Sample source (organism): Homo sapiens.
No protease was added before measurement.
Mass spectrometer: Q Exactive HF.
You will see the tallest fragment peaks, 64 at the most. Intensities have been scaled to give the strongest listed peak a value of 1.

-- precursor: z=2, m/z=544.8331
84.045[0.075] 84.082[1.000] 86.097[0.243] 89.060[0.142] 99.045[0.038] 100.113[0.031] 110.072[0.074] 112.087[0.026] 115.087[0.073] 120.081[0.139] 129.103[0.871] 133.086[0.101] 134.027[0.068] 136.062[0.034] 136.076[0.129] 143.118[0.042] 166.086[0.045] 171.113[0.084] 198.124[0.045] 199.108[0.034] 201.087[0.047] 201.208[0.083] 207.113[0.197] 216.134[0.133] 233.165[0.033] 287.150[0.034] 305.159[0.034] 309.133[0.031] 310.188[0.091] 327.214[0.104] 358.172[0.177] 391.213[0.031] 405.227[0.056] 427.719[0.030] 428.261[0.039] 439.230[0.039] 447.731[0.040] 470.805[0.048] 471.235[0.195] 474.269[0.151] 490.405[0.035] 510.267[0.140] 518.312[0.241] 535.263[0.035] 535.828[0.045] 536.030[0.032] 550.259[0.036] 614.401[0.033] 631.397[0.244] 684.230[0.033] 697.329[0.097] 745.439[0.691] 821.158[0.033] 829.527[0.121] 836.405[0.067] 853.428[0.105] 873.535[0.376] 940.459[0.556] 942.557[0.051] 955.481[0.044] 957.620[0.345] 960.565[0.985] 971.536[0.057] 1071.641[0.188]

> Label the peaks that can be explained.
[(405.227, "y3"), (518.312, "y4"), (631.397, "y5"), (745.439, "y6"), (873.535, "y7"), (960.565, "y8"), (216.134, "b2"), (942.557, "y8-H2O"), (198.124, "b2-H2O"), (199.108, "b2-NH3"), (535.828, "prec-H2O++"), (84.082, "immonium K-NH3"), (86.097, "immonium L/I"), (112.087, "immonium R-NH3")]

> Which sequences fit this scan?
KSKNILVRM, secure, 99%

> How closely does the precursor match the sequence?
Calculated m/z 544.8341 implies an error of -1.8 ppm.

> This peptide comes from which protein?
Large ribosomal subunit protein bL33m (MRPL33, O75394), residues 12 to 20.

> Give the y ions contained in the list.
y3, y4, y5, y6, y7 and y8.

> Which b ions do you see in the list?
b2.